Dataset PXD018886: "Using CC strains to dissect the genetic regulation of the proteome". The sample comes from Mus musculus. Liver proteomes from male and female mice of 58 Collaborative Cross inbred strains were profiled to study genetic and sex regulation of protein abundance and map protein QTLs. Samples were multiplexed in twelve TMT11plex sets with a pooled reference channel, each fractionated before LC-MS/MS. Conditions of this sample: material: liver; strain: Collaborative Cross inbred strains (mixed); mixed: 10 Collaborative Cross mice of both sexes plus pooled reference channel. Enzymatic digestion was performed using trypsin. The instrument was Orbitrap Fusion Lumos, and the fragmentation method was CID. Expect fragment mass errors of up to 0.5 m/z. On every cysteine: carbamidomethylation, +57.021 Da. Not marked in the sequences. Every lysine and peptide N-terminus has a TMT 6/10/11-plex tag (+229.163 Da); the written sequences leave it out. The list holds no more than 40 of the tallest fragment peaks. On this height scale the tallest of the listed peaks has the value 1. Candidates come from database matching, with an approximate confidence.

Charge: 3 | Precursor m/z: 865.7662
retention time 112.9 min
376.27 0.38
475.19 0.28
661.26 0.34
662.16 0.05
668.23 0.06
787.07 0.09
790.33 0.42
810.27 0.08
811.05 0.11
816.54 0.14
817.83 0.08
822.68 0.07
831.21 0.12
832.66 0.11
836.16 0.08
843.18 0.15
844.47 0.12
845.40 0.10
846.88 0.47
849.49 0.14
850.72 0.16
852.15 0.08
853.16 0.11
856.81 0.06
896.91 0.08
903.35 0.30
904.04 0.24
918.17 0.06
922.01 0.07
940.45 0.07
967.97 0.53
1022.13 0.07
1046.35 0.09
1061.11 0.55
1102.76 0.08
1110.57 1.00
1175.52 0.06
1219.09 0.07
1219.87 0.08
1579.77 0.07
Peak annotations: 376.27 y1 +K | 475.19 y2 +V | 661.26 y3 +W | 790.33 y4 +E | 668.23 b3 +FYQ | 831.21 b4 +Y | 918.17 b5 +S | 1046.35 b6 +Q | 1175.52 b7 +E | 846.88 b11 2+ | 967.97 b13 2+ +LE | 1061.11 b14 2+ +W | 1110.57 b15 2+ +V | 903.35 y5 or b12 2+ | 662.16 y3 isotope
Rank 1: FYQYSQECEDILEWVK - 99%
PTMs: only the fixed ones; Monoisotopic mass: 2594.2769 Da; Cleavages seen: 10 of 15; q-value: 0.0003; Protein's organism: Mus musculus